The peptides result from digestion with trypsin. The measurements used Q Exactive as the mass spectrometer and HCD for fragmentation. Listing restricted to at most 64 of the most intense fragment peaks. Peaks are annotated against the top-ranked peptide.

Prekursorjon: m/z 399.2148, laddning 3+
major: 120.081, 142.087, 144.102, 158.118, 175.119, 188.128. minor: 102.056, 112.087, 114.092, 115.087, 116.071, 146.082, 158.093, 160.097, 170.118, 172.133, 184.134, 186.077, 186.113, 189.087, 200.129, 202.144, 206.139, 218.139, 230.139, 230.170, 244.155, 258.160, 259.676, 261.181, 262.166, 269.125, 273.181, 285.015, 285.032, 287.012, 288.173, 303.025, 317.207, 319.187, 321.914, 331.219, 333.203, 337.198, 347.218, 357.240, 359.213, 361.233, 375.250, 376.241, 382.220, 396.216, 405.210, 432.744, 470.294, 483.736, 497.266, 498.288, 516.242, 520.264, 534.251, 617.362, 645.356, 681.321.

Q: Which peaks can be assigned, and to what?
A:
* 175.119 = y1 +R
* 405.210 = y3 +TE
* 534.251 = y4 +E
* 681.321 = y5 +F
* 359.213 = b1 +(+229.16)-E
* 258.160 = b2²⁺ +R
* 396.216 = b4²⁺ +FE
* 158.093 = y1-NH3
* 516.242 = y4-H2O
* 498.288 = b2-NH3
* 645.356 = b3-NH3
* 331.219 = a1
* 102.056 = imm. E
* 112.087 = imm. R-NH3
* 120.081 = imm. F
* 230.170 = whole tag

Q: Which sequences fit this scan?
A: (+229.16)-ERFETER
Assignment confidence: 98%
Alternative assignments: none

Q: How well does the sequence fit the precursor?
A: The calculated m/z comes out at 399.2138, for an error of +2.5 ppm.

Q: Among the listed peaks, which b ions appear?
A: b1, b2 and b4.

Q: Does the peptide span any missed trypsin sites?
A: Yes: after R2 (1 in all).